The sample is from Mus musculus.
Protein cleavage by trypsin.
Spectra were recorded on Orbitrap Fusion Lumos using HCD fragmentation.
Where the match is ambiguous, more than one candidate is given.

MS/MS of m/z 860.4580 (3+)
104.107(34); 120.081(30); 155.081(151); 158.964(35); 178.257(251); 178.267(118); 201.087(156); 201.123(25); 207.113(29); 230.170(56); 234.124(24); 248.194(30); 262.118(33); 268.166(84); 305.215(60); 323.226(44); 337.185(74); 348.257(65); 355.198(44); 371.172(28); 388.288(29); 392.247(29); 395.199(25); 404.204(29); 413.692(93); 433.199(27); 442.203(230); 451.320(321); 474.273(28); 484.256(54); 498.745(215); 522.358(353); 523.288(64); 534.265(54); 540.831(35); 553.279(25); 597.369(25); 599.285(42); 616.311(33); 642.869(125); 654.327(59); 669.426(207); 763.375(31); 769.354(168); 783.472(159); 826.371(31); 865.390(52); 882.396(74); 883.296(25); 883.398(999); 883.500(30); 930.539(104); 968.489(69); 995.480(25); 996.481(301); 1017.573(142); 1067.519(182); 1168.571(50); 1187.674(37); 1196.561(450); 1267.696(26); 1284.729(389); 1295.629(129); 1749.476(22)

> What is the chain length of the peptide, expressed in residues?
19 residues long.

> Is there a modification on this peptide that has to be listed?
Yes. Modification(s): a TMTpro tag on the N-terminus, deamidation on N4 and a TMTpro tag on K19.

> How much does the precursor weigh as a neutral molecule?
2578.352 Da, the result of (m/z minus 1.00728) times 3.

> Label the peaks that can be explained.
120.08 [F immonium], 155.08 [PG internal], 201.09 [AE internal], 201.12 [LS internal], 234.12 [FN-CO internal], 262.12 [FN internal], 268.17 [PGL internal], 305.22 [cleaved tag], 355.20 [PGLS internal], 392.25 [b1], 451.32 [y1], 522.36 [y2], 523.29 [b2], 616.31 [PGLSFN internal], 642.87 [y9++], 654.33 [b3], 669.43 [y3], 769.35 [b4], 783.47 [y4], 826.37 [b5], 865.39 [b6-H2O], 883.40 [b6], 930.54 [y5], 968.49 [a7], 996.48 [b7], 1017.57 [y6], 1067.52 [b8], 1168.57 [a9], 1187.67 [y8], 1196.56 [b9], 1267.70 [y9-NH3], 1284.73 [y9], 1295.63 [b10]

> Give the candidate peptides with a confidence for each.
[TMTpro]-SMMN[Deamidated]GGLAEVPGLSFNFAK[TMTpro]
Posterior probability: 99%
Other possibilities: none close

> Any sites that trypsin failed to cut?
No site was missed.

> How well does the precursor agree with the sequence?
With a calculated m/z of 860.4546, the error comes to +3.9 ppm.